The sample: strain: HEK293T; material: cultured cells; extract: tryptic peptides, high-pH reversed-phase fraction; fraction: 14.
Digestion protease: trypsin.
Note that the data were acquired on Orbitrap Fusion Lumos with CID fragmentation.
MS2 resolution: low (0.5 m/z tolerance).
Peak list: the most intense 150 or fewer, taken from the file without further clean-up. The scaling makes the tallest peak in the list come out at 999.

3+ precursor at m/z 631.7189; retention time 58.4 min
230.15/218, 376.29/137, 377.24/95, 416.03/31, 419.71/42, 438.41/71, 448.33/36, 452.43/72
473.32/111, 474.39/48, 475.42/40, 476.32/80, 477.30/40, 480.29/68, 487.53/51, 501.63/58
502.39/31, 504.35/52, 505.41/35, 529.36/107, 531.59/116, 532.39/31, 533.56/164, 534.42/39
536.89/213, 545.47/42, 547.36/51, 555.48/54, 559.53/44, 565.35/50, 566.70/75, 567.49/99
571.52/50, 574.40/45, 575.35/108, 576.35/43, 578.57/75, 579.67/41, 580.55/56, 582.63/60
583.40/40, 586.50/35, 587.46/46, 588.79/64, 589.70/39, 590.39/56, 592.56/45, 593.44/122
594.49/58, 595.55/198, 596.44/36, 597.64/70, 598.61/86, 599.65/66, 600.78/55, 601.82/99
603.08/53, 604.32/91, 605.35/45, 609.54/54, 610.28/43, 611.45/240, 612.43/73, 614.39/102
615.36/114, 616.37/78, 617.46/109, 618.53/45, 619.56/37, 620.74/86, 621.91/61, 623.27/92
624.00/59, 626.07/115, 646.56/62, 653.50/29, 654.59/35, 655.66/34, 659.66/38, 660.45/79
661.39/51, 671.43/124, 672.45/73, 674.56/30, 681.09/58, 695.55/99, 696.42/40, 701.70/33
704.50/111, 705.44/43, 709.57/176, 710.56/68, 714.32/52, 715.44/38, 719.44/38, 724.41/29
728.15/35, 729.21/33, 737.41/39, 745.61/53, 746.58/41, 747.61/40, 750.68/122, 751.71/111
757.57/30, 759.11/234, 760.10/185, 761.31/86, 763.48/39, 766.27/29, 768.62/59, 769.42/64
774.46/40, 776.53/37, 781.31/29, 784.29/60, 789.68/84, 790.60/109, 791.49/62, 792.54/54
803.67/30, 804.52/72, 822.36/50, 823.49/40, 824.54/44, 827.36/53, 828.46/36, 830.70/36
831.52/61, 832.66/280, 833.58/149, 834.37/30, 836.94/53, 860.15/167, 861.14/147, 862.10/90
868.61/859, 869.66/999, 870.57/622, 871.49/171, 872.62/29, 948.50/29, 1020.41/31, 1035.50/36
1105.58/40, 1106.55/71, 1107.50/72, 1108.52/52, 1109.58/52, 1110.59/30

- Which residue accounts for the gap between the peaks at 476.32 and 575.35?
  Observed difference: 99.03. Matching residue: valine (V). Residue mass: 99.07.

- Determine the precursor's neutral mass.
  1892.135 Da, obtained as 3 × (m/z − 1.00728).

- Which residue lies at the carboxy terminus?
  Lysine, written K.

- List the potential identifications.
  #1 (+229.16)-FVVEK(+229.16)AEQQK(+229.16) 99%

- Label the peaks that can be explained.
  y1 376.29, y2 504.35, y5 832.66, y6^2+ 595.55, y8^2+ 709.57, y9^2+ 759.11, b2 476.32, b3 575.35, b4 704.50, b5^2+ 531.59, b8^2+ 695.55, y3-H2O 614.39, y3-NH3 615.36, prec-H2O^3+ 626.07, b3 iso1 576.35, b4 iso1 705.44, y5 iso1 833.58

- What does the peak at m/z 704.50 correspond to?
  m/z 704.50 represents b4, namely the first 4 residues (FVVE), charge 1+.

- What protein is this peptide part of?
  Prohibitin 1 (PHB1, P35232, Homo sapiens), residues 198 to 207 (other genes whose proteins hold it: 1).